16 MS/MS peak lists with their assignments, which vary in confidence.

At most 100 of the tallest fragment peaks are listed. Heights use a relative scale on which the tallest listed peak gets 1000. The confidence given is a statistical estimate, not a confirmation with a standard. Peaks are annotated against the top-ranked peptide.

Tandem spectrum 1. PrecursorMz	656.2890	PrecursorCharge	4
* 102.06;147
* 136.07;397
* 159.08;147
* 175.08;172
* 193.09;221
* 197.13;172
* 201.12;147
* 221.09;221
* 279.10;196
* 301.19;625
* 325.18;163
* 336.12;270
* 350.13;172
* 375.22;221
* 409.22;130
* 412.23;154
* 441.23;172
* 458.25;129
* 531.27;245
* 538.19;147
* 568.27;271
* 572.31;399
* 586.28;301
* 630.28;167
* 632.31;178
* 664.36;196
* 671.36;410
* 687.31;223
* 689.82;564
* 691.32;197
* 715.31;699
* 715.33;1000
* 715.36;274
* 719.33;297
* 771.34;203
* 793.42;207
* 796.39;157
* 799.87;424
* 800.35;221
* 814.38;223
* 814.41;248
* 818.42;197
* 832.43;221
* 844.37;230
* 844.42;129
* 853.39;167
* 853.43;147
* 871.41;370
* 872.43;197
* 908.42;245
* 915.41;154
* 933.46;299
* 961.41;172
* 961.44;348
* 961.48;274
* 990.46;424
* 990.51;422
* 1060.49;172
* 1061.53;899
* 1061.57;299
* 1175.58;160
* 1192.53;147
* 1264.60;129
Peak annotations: none made
ID: unidentified

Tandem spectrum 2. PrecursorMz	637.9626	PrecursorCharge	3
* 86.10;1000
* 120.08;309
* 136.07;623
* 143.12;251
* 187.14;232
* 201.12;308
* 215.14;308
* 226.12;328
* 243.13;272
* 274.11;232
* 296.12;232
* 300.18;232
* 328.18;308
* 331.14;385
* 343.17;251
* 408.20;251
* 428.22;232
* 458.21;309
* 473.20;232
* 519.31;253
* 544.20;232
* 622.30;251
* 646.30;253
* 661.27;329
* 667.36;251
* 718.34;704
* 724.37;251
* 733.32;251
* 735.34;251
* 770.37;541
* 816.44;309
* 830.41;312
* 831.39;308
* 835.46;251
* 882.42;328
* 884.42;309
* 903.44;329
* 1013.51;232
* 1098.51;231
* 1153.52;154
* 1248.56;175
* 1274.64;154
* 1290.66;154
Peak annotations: none made
ID: unassigned

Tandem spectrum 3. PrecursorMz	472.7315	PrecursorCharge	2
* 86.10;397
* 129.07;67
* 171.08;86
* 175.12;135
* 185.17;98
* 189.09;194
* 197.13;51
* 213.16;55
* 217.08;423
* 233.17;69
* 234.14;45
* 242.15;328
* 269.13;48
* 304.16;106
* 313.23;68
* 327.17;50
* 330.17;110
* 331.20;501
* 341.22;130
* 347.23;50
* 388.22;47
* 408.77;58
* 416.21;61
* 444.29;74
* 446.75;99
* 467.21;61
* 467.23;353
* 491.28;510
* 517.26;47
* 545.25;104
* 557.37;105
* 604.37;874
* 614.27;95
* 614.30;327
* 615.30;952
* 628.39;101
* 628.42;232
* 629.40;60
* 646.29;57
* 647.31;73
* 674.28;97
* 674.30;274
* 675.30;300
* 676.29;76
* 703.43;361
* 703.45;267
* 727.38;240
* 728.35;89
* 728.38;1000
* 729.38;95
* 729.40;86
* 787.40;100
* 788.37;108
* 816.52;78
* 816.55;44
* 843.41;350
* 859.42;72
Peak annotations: none made
ID: no peptide assigned

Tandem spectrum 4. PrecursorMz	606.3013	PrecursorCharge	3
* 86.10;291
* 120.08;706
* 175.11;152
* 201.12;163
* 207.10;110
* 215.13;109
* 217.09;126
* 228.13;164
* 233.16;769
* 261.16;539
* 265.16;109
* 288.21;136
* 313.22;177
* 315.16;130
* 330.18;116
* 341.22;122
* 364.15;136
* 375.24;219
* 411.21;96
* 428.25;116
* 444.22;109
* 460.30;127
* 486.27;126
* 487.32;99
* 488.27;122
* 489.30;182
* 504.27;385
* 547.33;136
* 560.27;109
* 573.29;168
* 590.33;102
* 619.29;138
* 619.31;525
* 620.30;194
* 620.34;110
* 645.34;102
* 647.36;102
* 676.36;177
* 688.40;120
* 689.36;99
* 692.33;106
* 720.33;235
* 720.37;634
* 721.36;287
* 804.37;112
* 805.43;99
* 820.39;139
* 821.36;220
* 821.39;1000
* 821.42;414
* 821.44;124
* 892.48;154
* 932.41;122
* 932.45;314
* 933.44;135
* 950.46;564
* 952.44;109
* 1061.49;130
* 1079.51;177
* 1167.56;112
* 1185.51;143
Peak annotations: none made
ID: no confident match

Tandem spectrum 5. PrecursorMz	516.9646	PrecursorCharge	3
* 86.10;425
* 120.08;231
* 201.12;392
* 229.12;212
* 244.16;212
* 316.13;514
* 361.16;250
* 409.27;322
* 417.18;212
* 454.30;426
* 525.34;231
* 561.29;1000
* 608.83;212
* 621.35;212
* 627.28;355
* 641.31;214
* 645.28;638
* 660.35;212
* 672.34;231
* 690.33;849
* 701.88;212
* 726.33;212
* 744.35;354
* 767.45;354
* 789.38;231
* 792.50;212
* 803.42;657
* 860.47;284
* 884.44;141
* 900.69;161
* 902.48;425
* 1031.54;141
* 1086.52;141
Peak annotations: none made
ID: none found

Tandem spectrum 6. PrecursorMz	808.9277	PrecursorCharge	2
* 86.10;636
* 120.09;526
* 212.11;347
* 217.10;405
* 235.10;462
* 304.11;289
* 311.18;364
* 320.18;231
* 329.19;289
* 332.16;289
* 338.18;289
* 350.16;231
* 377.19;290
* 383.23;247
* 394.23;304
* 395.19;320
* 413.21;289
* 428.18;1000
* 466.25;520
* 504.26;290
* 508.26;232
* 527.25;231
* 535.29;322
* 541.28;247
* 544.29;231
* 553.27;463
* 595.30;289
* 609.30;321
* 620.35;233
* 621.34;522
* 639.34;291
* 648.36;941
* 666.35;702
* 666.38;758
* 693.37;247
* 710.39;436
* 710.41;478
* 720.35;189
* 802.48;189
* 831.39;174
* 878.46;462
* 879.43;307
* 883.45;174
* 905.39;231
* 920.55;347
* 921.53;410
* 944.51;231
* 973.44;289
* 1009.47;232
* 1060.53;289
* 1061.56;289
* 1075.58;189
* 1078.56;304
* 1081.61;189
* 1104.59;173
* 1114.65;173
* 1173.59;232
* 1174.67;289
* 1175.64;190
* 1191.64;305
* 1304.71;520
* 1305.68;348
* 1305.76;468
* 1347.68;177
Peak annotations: none made
ID: not identified

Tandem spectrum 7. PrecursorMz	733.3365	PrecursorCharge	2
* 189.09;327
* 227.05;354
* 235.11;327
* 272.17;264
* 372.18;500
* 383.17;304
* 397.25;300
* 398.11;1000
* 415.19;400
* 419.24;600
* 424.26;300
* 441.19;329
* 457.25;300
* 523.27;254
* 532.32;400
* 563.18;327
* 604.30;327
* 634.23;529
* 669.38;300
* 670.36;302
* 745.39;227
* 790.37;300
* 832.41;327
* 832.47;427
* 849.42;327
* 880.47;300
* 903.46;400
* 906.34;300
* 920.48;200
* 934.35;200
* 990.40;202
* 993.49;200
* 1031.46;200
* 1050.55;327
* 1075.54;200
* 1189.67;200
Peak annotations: none made
ID: unassigned

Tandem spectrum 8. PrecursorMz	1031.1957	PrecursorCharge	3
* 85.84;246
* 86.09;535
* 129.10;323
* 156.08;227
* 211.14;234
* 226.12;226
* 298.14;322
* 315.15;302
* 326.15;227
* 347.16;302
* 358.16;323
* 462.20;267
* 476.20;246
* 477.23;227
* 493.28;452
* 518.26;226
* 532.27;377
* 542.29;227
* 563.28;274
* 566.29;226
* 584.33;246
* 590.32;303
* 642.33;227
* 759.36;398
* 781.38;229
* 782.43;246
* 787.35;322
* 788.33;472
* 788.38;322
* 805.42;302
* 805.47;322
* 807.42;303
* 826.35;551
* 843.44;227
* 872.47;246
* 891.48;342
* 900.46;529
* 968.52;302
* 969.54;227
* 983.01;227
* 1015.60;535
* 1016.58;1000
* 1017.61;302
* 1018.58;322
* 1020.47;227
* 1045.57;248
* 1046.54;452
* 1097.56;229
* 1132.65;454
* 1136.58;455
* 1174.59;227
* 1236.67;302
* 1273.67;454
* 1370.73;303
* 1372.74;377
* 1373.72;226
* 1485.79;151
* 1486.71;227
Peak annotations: none made
ID: unknown

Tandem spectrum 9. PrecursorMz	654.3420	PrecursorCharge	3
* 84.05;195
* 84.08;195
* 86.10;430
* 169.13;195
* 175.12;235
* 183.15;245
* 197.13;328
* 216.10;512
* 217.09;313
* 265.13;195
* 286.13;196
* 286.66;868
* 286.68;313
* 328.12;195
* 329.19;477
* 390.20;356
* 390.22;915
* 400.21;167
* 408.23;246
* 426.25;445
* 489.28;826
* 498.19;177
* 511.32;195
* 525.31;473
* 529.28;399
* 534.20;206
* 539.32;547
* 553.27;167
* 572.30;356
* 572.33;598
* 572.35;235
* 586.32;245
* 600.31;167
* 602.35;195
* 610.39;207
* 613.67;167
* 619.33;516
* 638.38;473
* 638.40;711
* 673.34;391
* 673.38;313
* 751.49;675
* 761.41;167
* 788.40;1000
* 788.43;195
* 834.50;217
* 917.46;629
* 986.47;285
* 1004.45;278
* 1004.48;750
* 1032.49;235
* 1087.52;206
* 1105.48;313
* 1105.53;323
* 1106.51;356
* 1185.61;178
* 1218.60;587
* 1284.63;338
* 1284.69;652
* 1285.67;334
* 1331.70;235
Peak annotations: none made
ID: not identified

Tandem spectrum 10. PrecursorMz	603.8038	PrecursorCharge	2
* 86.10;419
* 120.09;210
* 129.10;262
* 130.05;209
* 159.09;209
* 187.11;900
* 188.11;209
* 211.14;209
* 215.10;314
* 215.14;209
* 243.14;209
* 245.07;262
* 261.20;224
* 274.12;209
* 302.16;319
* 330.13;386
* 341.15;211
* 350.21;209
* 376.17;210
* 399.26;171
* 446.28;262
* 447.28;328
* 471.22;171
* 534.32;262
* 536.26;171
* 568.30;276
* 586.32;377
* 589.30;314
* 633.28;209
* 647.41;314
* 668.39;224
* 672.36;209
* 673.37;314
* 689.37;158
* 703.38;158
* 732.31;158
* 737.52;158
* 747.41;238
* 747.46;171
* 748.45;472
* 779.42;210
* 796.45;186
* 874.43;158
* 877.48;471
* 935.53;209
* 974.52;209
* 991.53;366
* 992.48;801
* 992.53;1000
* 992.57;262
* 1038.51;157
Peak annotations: none made
ID: no confident match

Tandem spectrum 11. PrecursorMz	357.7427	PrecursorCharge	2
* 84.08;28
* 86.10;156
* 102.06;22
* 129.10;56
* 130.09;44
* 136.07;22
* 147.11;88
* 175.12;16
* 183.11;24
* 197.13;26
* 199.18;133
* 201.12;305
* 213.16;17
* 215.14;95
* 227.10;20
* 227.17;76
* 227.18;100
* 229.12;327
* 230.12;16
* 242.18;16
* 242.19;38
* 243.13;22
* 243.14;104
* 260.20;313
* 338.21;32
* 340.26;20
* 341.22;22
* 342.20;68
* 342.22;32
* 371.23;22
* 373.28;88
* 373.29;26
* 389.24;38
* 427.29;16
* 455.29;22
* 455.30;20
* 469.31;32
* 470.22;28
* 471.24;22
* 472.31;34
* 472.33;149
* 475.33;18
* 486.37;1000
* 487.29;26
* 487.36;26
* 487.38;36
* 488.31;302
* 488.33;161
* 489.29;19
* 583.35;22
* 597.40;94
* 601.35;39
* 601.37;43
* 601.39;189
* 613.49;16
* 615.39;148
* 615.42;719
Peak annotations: none made
ID: unknown

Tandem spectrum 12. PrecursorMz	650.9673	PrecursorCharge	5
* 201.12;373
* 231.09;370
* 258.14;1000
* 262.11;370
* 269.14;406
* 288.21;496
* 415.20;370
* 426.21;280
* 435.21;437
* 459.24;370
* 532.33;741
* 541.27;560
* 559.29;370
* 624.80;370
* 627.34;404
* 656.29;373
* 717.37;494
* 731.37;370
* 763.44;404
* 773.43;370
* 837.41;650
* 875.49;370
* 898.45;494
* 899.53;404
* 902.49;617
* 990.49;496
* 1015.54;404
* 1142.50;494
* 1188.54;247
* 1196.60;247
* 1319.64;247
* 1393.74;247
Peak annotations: none made
ID: no confident match

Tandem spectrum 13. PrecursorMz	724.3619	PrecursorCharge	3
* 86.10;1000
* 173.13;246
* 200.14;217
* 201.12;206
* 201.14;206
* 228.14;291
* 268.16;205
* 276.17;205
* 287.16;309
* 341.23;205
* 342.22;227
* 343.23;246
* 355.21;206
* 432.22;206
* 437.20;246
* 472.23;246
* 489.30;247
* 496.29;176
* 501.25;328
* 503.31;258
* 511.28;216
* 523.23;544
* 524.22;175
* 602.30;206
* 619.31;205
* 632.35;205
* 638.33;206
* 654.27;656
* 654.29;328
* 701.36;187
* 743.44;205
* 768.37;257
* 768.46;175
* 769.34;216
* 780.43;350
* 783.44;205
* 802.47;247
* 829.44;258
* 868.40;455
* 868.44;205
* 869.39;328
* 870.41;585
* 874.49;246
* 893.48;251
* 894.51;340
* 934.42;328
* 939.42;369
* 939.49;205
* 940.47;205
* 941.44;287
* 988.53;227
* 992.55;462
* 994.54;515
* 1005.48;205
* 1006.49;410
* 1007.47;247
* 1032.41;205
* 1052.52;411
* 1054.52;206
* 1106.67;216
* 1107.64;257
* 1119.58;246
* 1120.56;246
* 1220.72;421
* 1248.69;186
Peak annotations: none made
ID: no reliable match

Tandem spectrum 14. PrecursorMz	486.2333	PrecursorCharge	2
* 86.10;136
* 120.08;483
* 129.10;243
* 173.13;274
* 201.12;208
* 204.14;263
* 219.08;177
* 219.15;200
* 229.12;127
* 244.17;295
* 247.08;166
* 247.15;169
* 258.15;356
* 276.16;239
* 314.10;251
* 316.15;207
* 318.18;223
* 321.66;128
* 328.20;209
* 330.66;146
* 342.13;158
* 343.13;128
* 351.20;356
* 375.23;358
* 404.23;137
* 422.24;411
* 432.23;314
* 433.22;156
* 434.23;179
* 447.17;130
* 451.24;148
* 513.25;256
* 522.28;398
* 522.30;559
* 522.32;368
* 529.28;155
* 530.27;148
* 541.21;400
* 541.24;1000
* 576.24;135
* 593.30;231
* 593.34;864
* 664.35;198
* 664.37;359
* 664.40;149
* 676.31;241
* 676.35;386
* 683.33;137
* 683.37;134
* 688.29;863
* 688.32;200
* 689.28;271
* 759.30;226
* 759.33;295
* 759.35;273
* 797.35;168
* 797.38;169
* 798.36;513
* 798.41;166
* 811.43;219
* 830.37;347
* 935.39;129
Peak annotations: none made
ID: unidentified

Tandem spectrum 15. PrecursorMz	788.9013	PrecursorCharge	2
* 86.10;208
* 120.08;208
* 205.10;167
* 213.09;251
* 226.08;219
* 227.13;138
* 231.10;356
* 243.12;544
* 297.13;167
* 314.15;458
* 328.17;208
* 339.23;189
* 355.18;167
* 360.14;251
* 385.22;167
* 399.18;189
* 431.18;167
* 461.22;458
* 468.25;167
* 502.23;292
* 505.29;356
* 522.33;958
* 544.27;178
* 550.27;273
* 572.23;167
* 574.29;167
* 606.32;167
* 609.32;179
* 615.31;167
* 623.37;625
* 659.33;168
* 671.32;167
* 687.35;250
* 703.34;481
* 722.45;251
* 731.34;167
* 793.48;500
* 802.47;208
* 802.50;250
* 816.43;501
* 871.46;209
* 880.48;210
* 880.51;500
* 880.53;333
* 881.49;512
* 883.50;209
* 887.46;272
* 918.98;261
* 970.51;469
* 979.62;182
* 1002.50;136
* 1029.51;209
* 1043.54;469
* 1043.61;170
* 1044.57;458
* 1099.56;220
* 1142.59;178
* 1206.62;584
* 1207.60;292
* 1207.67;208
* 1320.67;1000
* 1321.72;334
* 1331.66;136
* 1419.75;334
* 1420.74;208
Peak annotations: none made
ID: unassigned

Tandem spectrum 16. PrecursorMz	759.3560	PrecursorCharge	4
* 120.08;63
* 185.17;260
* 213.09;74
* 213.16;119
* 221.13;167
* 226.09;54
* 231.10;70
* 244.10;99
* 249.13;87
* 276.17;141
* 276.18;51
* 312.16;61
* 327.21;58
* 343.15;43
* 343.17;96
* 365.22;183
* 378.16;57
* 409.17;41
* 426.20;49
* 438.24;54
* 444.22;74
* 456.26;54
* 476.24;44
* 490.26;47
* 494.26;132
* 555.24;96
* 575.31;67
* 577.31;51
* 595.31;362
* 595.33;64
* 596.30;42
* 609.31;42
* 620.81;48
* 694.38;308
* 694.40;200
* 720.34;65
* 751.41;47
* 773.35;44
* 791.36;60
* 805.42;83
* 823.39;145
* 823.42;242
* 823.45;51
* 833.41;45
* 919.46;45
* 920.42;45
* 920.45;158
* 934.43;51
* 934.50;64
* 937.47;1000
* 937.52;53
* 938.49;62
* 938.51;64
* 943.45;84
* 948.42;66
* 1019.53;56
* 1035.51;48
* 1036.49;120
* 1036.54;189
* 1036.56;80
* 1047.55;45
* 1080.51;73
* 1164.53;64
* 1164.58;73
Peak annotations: none made
ID: no confident match

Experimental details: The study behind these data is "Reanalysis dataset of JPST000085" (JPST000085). Sample species: Homo sapiens. Deep single-shot proteome profiling of a human induced pluripotent stem cell line using a two-meter monolithic silica C18 capillary column without prefractionation. There are no experimental groups; runs appear to be repeated analyses of three samples. The proteins were cleaved with trypsin. Acquired on TripleTOF 5600.